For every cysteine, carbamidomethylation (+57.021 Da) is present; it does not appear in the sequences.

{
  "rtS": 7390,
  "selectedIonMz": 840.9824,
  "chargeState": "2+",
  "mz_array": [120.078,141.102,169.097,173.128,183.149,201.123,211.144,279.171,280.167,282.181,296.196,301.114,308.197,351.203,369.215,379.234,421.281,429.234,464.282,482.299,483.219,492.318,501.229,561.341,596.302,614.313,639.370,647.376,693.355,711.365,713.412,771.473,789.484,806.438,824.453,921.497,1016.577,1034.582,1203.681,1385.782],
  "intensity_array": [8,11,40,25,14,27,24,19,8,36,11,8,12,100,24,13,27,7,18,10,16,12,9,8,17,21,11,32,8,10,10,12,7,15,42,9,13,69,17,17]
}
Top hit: LSLDGQPLPIPALSIF
Assignment confidence: 0.99
Mods: none
Molecular formula: C80H129N17O22
Precursor mass error: +0.3 ppm
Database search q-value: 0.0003
Specificity: one end was not made by the enzyme
Residues whose order the peaks leave open: L1-S2, L3-D4, G5-Q6, P11-S14, I15-F16
Assigned peaks: 279.171 is y2 | 647.376 is y6 | 201.123 is b2 | 429.234 is b4 | 614.313 is b6 | 711.365 is b7 | 824.453 is b8 | 921.497 is b9 | 1034.582 is b10 | 296.196 is b3-H2O | 596.302 is b6-H2O | 693.355 is b7-H2O | 806.438 is b8-H2O | 1016.577 is b10-H2O | 1385.782 is b14-NH3 | 173.128 is a2 | 141.102 is PA-CO internal | 169.097 is PA internal | 183.149 is PL-CO internal | 211.144 is PL internal | 282.181 is IPA internal | 301.114 is DGQ internal | 308.197 is PLP internal | 369.215 is PALS internal | 379.234 is PIPA internal | 421.281 is PLPI internal | 482.299 is PALSI internal | 492.318 is PIPAL internal | 120.078 is imm(F)

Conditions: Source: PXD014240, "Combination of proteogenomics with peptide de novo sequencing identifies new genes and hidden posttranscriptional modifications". Sample organism: Sordaria macrospora. Sample conditions: strain: R19027 (wild type); genotype: wild type; genome: PRJNA391581; material: mycelium; time: 7 days; medium: BMM liquid medium; method: trypsin digestion, pH 8. The peptides result from digestion with trypsin.